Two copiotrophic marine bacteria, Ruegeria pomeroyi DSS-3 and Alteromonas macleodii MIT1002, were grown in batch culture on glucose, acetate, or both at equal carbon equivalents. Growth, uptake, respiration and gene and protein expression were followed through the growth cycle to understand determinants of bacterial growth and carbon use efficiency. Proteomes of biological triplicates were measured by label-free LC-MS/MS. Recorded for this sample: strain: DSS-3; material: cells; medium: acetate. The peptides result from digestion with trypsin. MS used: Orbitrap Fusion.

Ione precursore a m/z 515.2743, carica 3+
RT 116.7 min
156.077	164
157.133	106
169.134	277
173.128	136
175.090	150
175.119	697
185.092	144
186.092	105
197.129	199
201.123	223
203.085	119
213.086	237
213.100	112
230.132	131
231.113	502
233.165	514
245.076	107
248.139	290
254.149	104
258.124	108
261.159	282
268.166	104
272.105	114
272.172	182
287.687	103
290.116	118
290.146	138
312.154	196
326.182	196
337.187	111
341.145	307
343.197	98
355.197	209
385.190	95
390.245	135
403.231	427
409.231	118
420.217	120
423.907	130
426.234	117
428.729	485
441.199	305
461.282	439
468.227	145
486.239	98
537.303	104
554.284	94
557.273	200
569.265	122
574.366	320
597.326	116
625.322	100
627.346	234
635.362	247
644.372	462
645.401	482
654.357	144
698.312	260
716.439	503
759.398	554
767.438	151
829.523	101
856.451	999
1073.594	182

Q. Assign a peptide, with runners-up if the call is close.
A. MASLATLPDQLLDR [99%]

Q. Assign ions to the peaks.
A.
- 175.119: y1
- 290.146: y2
- 403.231: y3
- 644.372: y5
- 759.398: y6
- 856.451: y7
- 428.729: y7 2+
- 203.085: b2
- 290.116: b3
- 627.346: y5-NH3
- 420.217: y7-NH3 2+
- 272.105: b3-H2O
- 385.190: b4-H2O
- 557.273: b6-H2O
- 175.090: a2
- 341.145: PDQ internal
- 343.197: ASLA internal
Probably mixed in: QFPVDEIAALASRK, 3+, precursor 515.62. Ions: y3 390.245, y4 461.282, y5 574.366, y6 645.401, y7 716.439, y8 829.523, y10 1073.594